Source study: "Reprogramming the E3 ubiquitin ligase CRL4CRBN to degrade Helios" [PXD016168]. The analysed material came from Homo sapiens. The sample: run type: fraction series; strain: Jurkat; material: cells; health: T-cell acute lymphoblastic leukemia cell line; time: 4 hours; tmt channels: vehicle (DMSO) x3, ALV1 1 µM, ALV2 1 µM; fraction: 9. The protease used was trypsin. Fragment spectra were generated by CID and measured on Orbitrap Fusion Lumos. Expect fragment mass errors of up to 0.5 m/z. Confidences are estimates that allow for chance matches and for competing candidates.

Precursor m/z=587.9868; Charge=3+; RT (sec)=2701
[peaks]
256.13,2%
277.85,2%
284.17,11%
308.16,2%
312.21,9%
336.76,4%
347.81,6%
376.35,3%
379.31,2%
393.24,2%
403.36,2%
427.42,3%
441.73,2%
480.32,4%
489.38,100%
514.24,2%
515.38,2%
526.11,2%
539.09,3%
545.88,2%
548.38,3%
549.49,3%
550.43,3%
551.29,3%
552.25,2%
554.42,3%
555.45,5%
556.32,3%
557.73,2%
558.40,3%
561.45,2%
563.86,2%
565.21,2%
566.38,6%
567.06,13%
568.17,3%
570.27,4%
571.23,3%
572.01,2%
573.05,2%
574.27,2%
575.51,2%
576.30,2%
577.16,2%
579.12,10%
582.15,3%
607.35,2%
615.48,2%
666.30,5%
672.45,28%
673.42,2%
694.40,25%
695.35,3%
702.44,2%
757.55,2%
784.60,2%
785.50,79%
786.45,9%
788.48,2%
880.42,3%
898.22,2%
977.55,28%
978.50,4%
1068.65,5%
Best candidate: (+229.16)-GGTLGGIPGEPAVDHR
How sure: very strong, 99%
PTMs: a TMT 6/10/11-plex tag on the N-terminus; Mass error: +0.8 ppm; Share of listed intensity explained: 66%; Bond coverage: 6 of 15; Protein's organism: Homo sapiens; Precursor neutral mass: 1760.939 Da
Peak assignments:
312.21 → y2 +HR
694.40 → y6
347.81 → y6²⁺
880.42 → y8 +GE
977.55 → y9 +P
489.38 → y9²⁺
558.40 → b4
672.45 → b6 +GG
785.50 → b7 +I
1068.65 → b10 +PGE
673.42 → b6+i
695.35 → y6+i
786.45 → b7+i
978.50 → y9+i